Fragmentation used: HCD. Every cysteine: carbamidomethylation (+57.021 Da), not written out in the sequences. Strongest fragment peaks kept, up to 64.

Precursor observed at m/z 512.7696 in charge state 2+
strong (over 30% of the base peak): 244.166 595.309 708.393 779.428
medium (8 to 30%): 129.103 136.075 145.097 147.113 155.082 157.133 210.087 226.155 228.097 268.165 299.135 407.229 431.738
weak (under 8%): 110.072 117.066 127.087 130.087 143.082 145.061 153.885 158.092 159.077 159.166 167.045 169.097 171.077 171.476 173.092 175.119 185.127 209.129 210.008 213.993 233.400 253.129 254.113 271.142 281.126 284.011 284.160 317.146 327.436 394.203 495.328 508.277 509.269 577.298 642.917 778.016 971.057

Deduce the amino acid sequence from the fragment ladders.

The precursor, m/z 512.7696 with charge state 2+, has neutral mass 1023.525 Da.

y ions in order from the C-terminus, measured from water plus a proton (19.018):
y1 147.113: +128.095 = K
y2 244.166: +97.053 = P
y3 407.229: +163.063 = Y
y4 508.277: +101.048 = T
y5 595.309: +87.032 = S
y6 708.393: +113.084 = L/I
y7 779.428: +71.035 = A
From the final y ion to the whole peptide (MH+): 245.10 = a gap, left open

The b ions, taken from the N-terminus, build up from a proton (1.007):
b2 145.061: +144.054 = a gap that fits G + S (order open)
b4 317.146: +172.085 = a gap that fits A + T (order open)

b 145.061 plus y 779.428 differs from the neutral mass plus two protons by 101.05 = T

These singly charged ions give only part of the sequence: [144.054 Da]TALSTYPK. L = Leu or Ile.

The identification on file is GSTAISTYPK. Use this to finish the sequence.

- GS: calculated 144.053, observed 144.054
The whole peptide comes to 1023.524 Da, against 1023.525 measured.

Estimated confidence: firm
Peak identities:
- y1, 147.113
- y2, 244.166
- y3, 407.229
- y4, 508.277
- y5, 595.309
- y6, 708.393
- y7, 779.428
- b2, 145.061
- b4, 317.146
- y1-H2O, 129.103
- y1-NH3, 130.087
- y2-H2O, 226.155
- y5-H2O, 577.298
- y8-H2O(2+), 431.738
- b3-H2O, 228.097
- b4-H2O, 299.135
- a2, 117.066
- TA-CO internal, 145.097
- TA-H2O internal, 155.082
- AI-CO internal, 157.133
- TA internal, 173.092
- AI internal, 185.127
- Y immonium, 136.075